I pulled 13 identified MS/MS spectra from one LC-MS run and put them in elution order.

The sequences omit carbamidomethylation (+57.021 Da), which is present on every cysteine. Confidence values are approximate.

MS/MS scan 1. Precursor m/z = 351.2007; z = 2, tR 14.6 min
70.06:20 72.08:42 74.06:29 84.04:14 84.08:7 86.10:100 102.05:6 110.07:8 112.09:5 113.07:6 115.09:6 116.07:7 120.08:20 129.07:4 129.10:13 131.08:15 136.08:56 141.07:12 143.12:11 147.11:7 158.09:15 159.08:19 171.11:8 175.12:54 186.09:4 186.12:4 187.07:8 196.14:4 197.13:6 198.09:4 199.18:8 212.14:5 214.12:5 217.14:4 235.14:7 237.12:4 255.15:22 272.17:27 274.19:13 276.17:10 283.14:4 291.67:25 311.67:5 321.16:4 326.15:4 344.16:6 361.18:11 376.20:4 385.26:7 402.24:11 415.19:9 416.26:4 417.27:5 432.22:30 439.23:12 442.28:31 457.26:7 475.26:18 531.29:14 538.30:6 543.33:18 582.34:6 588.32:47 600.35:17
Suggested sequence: TGTGLPR (0.99)
Modified residues: none
Chemical formula: C29H52N10O10
Monoisotopic mass: 700.3868 Da
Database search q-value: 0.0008
Peak identities:
70.06: P immonium
74.06: a1
86.10: L/I immonium
112.09: R-17 immonium
131.08: a2
141.07: b2-18
143.12: int(GL-28)
158.09: y1-17
159.08: b2
171.11: int(GL)
175.12: y1
255.15: y2-17
272.17: y2
291.67: y6-18^2
385.26: y3
442.28: y4
543.33: y5
582.34: y6-18
600.35: y6

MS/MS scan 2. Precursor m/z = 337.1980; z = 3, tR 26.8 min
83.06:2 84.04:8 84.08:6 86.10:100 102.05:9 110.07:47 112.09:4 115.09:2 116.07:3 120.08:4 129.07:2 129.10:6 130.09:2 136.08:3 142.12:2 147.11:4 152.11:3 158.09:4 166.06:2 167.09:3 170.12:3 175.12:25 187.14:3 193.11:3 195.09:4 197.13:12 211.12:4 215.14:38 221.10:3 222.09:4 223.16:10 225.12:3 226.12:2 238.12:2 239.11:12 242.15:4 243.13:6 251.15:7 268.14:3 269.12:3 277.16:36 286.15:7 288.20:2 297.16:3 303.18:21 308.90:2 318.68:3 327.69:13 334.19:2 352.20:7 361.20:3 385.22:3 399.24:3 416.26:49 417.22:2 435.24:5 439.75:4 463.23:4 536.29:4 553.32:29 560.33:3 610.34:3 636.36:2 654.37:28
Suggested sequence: LELTHIQR (0.99)
Modified residues: none
Chemical formula: C44H76N14O13
Monoisotopic mass: 1008.5716 Da
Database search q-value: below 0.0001
Peak identities:
84.04: E-18 immonium
86.10: L/I immonium
102.05: E immonium
110.07: H immonium
112.09: R-17 immonium
158.09: y1-17
175.12: y1
211.12: int(TH-28)
215.14: a2
221.10: int(TH-18)
223.16: int(HI-28)
225.12: b2-18
239.11: int(TH)
242.15: int(IQ)
243.13: b2
251.15: int(HI)
277.16: y4^2
286.15: y2-17
303.18: y2
318.68: y5-18^2
327.69: y5^2
334.19: int(LTH-18)
352.20: int(LTH)
399.24: y3-17
416.26: y3
439.75: y7-18^2
536.29: y4-17
553.32: y4
636.36: y5-18
654.37: y5

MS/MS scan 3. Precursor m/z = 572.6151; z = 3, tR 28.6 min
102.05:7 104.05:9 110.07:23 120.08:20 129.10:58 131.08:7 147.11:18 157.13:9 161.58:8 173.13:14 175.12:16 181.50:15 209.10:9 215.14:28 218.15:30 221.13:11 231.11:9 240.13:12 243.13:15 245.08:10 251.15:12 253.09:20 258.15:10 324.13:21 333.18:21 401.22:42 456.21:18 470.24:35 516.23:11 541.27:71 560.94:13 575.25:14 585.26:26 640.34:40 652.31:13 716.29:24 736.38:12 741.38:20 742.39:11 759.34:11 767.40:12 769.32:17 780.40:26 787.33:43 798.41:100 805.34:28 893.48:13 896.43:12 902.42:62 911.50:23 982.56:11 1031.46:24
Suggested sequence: ETKDEMALGTVAHDAK (0.98)
Modified residues: none
Chemical formula: C71H118N20O27S
Monoisotopic mass: 1714.8196 Da
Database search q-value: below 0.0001
Peak identities:
102.05: a1
104.05: M immonium
110.07: H immonium
129.10: y1-18
147.11: y1
209.10: int(AH)
218.15: y2
240.13: int(GTV-18)
245.08: int(DE)
253.09: int(HD)
258.15: int(GTV)
324.13: int(AHD)
333.18: y3
456.21: b4-18
470.24: y4
541.27: y5
585.26: b5-18
640.34: y6
716.29: b6-18
741.38: y7
780.40: y8-18
787.33: b7-18
798.41: y8
805.34: b7
893.48: y9-18
911.50: y9

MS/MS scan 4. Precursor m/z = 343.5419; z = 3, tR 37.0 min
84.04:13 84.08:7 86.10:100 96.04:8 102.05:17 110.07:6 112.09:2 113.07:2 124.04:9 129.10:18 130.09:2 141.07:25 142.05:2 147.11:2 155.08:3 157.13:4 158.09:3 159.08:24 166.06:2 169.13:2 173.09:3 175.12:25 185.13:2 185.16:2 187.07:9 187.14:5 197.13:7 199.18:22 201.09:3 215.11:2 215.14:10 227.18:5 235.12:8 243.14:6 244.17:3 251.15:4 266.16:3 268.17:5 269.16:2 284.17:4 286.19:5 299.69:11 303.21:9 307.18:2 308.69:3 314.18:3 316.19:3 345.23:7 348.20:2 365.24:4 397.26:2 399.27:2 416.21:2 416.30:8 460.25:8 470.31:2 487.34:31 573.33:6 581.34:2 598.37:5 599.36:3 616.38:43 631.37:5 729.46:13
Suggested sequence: VEALELKAR (0.90) or VEALELAKR (0.05)
The peaks leave doubt about the order of one residue pair.
Modified residues: none
Chemical formula: C45H81N13O14
Monoisotopic mass: 1027.6026 Da
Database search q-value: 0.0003
Peak identities, taking the likeliest candidate:
84.04: E-18 immonium
84.08: K-17 immonium
86.10: L/I immonium
102.05: E immonium
112.09: R-17 immonium
157.13: int(AL-28)
158.09: y1-17
173.09: int(EA-28)
175.12: y1
185.13: int(AL)
201.09: int(EA)
215.14: int(LE-28)
243.14: int(LE)
244.17: y4^2
299.69: y5-18^2
308.69: y5^2
365.24: y6^2
470.31: y4-17
487.34: y4
598.37: y5-18
599.36: y5-17
616.38: y5
729.46: y6

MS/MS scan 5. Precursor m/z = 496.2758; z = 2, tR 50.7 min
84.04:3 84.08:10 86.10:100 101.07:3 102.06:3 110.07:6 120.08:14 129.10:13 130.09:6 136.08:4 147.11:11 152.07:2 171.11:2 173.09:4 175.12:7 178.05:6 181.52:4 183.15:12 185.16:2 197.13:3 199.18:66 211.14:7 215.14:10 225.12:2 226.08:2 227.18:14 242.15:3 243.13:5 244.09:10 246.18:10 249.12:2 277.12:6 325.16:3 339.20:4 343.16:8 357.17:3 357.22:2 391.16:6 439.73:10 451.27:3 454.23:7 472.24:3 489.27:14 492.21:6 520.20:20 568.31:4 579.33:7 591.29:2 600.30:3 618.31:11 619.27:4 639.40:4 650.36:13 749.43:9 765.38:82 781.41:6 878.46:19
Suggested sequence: LIFENEVK (0.99)
Modified residues: none
Chemical formula: C46H74N10O14
Monoisotopic mass: 990.5386 Da
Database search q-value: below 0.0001
Peak identities:
84.04: E-18 immonium
84.08: K-17 immonium
86.10: L/I immonium
102.06: E immonium
120.08: F immonium
129.10: y1-18
130.09: y1-17
147.11: y1
199.18: a2
226.08: int(EN-18)
227.18: b2
244.09: int(EN)
246.18: y2
249.12: int(FE-28)
277.12: int(FE)
343.16: int(NEV)
391.16: int(FEN)
439.73: y7^2
472.24: y4-17
489.27: y4
520.20: int(FENE)
600.30: b5-17
618.31: y5
765.38: y6
878.46: y7

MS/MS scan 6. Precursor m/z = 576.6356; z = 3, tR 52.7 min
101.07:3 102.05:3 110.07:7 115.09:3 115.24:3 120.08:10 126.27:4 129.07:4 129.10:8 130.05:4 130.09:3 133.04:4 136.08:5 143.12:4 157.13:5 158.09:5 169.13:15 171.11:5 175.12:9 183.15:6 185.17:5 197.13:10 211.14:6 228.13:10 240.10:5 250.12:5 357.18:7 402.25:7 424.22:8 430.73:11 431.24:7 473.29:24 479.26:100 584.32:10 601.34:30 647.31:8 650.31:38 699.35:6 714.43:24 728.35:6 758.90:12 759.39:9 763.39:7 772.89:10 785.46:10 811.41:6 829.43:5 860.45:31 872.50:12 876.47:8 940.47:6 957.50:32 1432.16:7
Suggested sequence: VQELEEQSALQAQVR (0.99)
Modified residues: none
Chemical formula: C72H122N22O27
Monoisotopic mass: 1726.8850 Da
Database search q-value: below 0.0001
Peak identities:
101.07: Q immonium
102.05: E immonium
158.09: y1-17
175.12: y1
228.13: b2
357.18: b3
402.25: y3
473.29: y4
584.32: y5-17
601.34: y5
714.43: y6
728.35: b6
785.46: y7
872.50: y8

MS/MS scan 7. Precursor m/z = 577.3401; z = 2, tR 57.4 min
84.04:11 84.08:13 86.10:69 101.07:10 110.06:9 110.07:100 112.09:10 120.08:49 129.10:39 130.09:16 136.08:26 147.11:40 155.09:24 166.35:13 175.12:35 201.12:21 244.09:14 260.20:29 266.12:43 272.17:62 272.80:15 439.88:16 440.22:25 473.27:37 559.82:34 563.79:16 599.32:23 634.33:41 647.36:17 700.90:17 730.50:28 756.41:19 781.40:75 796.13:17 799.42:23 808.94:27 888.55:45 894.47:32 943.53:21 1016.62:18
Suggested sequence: HQASPLFILK (0.99)
Modified residues: none
Chemical formula: C55H88N14O13
Monoisotopic mass: 1152.6655 Da
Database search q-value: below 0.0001
Peak identities:
84.04: Q-17 immonium
84.08: K-17 immonium
86.10: L/I immonium
101.07: Q immonium
110.07: H immonium
120.08: F immonium
129.10: y1-18
130.09: y1-17
147.11: y1
260.20: y2
266.12: b2
634.33: b6
730.50: y6
781.40: b7
888.55: y8
894.47: b8
1016.62: y9

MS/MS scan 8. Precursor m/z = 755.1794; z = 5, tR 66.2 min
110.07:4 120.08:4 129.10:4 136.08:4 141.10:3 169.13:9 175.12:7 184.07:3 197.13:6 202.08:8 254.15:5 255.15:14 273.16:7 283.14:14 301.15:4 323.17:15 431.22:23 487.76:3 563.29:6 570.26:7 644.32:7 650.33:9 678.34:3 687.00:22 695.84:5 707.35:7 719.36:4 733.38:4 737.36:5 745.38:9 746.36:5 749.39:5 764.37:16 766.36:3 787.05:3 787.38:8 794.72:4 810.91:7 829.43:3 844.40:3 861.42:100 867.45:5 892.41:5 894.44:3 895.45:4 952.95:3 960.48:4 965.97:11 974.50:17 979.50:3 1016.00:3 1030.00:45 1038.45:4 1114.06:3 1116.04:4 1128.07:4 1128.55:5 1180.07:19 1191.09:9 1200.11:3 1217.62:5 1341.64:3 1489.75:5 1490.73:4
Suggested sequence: GGSVPGPGFAHGHLGPGAHVPASGEQPVGSVLPGGSPYQR (0.90)
Modified residues: none
Chemical formula: C167H251N51O50
Monoisotopic mass: 3770.8666 Da
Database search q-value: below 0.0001
Peak identities:
110.07: H immonium
120.08: F immonium
136.08: Y immonium
169.13: int(VP-28)
175.12: y1
184.07: b3-18
197.13: int(VP)
202.08: b3
254.15: int(VPG)
273.16: a4
283.14: b4-18
301.15: b4
431.22: y8^2
487.76: y9^2
563.29: y4
570.26: int(PASGEQ)
650.33: y5
707.35: y6
746.36: y7-18
764.37: y7
787.05: b26^3
787.38: b26^3 isotope
844.40: y8-17
861.42: y8
895.45: b20^2
974.50: y9
979.50: b22^2
1116.04: b25^2
1180.07: b26^2
1217.62: y12
1341.64: b30-17^2

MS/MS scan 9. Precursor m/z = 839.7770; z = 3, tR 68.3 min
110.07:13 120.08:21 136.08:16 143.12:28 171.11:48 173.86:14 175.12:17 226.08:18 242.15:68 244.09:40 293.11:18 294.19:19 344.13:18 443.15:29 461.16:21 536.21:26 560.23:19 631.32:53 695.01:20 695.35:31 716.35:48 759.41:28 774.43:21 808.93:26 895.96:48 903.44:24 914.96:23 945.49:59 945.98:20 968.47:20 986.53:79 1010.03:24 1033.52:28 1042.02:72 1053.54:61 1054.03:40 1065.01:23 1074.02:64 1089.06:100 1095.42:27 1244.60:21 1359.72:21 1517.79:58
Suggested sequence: GLAVASEVSSVSAGSTKPEGVGTALSR (0.90)
Modified residues: none
Chemical formula: C105H181N31O40
Monoisotopic mass: 2516.3082 Da
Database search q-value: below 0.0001
Peak identities:
143.12: a2
171.11: b2
175.12: y1
242.15: b3
759.41: y16^2
808.93: y17^2
895.96: y19^2
945.49: y20^2
986.53: y10
1010.03: y21^2
1053.54: y22^2
1089.06: y23^2
1359.72: y14
1517.79: y16

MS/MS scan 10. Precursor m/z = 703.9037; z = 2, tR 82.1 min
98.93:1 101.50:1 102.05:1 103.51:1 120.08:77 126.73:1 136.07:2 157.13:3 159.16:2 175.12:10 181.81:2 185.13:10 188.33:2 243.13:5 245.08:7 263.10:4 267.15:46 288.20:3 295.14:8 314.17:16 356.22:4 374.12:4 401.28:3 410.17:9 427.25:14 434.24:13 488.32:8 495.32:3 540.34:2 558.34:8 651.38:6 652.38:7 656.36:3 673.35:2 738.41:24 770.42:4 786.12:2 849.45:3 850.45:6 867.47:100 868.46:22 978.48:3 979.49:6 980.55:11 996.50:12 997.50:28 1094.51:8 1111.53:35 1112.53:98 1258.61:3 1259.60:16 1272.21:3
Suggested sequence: ALELLPPDIQAAR (0.99)
Modified residues: none
Chemical formula: C63H107N17O19
Monoisotopic mass: 1405.7929 Da
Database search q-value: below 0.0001
Peak identities:
102.05: E immonium
157.13: a2
175.12: y1
185.13: b2
314.17: b3
356.22: int(LEL)
427.25: b4
434.24: y8^2
540.34: b5
558.34: y5
770.42: y7
849.45: y8-18
850.45: y8-17
867.47: y8
980.55: y9

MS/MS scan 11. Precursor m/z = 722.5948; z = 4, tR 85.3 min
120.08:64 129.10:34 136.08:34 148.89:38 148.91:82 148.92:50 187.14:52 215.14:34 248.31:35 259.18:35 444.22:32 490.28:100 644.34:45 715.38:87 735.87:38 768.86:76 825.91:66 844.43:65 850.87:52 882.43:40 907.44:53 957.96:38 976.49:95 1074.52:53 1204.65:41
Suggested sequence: RYGLPGAEETLM[Oxidation]QEFNQHFASGNFK (0.90)
Modified residues: oxidation on M12
Chemical formula: C128H187N35O40S
Monoisotopic mass: 2886.3395 Da
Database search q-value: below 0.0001
Peak identities:
120.08: F immonium
129.10: y1-18
136.08: Y immonium
187.14: int(TL-28)
215.14: int(TL)
490.28: b4
644.34: b6
715.38: b7
768.86: y13-17^2
844.43: b8
850.87: y14^2
907.44: y8
957.96: y16^2
1074.52: b10

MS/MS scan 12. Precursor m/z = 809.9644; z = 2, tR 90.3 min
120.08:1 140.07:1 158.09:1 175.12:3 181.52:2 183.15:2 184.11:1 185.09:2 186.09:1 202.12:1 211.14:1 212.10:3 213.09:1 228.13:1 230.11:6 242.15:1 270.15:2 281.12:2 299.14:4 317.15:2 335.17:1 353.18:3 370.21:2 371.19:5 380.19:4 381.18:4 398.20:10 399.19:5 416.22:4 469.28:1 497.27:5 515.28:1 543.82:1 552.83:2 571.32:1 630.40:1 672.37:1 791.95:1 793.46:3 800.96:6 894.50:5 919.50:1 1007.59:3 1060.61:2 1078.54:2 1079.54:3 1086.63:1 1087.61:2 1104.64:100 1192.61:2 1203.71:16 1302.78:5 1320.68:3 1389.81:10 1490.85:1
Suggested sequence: QTSVVPLTYLQTLR (0.99)
Modified residues: none
Chemical formula: C73H123N19O22
Monoisotopic mass: 1617.9090 Da
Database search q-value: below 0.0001
Peak identities:
158.09: y1-17
175.12: y1
183.15: int(PL-28)
202.12: a2
211.14: int(PL)
212.10: b2-18
213.09: b2-17
230.11: b2
242.15: int(LQ)
299.14: b3-18
317.15: b3
398.20: b4-18
399.19: b4-17
416.22: b4
497.27: b5-18
515.28: b5
543.82: y9-18^2
552.83: y9^2
630.40: y5
793.46: y6
800.96: prec-18^2
894.50: y7
1007.59: y8
1086.63: y9-18
1087.61: y9-17
1104.64: y9
1203.71: y10
1302.78: y11
1389.81: y12
1490.85: y13

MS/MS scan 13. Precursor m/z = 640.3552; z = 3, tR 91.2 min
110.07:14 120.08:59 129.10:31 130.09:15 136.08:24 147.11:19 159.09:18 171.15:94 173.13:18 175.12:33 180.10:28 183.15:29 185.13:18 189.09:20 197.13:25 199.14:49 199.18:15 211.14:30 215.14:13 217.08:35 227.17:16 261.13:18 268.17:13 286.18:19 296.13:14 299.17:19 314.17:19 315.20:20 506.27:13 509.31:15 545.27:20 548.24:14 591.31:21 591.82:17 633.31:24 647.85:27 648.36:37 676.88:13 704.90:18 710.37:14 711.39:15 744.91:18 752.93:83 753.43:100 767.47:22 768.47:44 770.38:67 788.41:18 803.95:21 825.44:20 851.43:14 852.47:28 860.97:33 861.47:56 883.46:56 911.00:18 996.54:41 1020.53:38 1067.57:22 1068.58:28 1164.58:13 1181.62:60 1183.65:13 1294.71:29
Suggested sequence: VVDTPLLNALLHCQAVR (0.99)
Modified residues: only the fixed ones
Chemical formula: C84H143N25O24S
Monoisotopic mass: 1918.0459 Da
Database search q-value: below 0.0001
Peak identities:
110.07: H immonium
171.15: a2
175.12: y1
183.15: int(PL-28)
185.13: int(AL)
189.09: int(DT-28)
199.14: b2
199.18: int(LL-28)
211.14: int(PL)
217.08: int(DT)
227.17: int(LL)
286.18: a3
299.17: int(LNA)
314.17: b3
509.31: int(PLLNA)
591.31: y10^2
633.31: y5
647.85: y11^2
648.36: y11^2 isotope
752.93: y13^2
753.43: y13^2 isotope
770.38: y6
860.97: y15^2
861.47: y15^2 isotope
883.46: y7
996.54: y8
1067.57: y9
1068.58: y9 isotope
1164.58: y10-17
1181.62: y10
1294.71: y11

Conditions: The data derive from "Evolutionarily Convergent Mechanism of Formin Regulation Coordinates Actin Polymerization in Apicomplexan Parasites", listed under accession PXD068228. Source species: Toxoplasma gondii ME49. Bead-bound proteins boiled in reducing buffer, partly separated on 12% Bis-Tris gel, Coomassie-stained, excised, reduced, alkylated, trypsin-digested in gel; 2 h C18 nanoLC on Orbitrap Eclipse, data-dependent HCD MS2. Sample conditions: strain: ME49; extract: in-gel tryptic digest. Proteolysis was carried out with trypsin. The mass spectrometer used for acquisition was Orbitrap Eclipse.